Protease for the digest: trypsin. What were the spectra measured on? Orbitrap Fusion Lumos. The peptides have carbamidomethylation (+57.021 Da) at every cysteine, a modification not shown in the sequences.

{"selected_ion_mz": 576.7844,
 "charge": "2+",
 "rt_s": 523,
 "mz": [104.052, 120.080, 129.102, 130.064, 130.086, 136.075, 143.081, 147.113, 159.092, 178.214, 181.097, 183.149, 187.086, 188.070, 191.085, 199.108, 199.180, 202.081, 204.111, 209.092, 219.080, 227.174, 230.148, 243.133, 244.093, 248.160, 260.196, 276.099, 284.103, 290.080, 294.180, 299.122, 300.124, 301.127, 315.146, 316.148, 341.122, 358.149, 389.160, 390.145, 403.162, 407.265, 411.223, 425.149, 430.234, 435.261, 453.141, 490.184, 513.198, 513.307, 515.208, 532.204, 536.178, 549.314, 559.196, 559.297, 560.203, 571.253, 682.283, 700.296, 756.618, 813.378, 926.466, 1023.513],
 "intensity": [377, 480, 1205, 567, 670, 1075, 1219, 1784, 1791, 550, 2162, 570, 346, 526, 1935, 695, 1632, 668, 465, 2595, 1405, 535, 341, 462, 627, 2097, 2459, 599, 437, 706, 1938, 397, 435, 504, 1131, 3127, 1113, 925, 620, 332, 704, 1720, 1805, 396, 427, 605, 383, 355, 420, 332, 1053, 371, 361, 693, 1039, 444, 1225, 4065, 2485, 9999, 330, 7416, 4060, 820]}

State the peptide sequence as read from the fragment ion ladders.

The neutral mass is 1151.554 Da for the 2+ precursor at m/z 576.7844.

Take water plus a proton (19.018) as the start and read the y series from the C-terminus:
y1 147.113: +128.095 = K
y2 248.160: +101.047 = T
y3 411.223: +163.063 = Y
y4 571.253: +160.030 = C(+57.02)
y5 700.296: +129.043 = E
y6 813.378: +113.082 = L/I
y7 926.466: +113.088 = L/I
y8 1023.513: +97.047 = P
Remainder from the last y ion to MH+: 129.05 = E

The peptide matched here is EPLLECYTK; its mass is calculated as 1151.553 Da. Note that the steps do not separate L from I.

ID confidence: 0.99
Fragment annotation:
ion	m/z
y1-H2O	129.102
y1-NH3	130.086
Imm-Y	136.075
y1	147.113
a2	199.108
int LL-CO	199.180
b2-H2O	209.092
int LL	227.174
y2-H2O	230.148
int LE	243.133
y2	248.160
int EC	290.080
int LEC	403.162
y3	411.223
int CYT	425.149
b4-H2O	435.261
int ECY	453.141
y4	571.253
y5-H2O	682.283
y5	700.296
y6	813.378
y7	926.466
y8	1023.513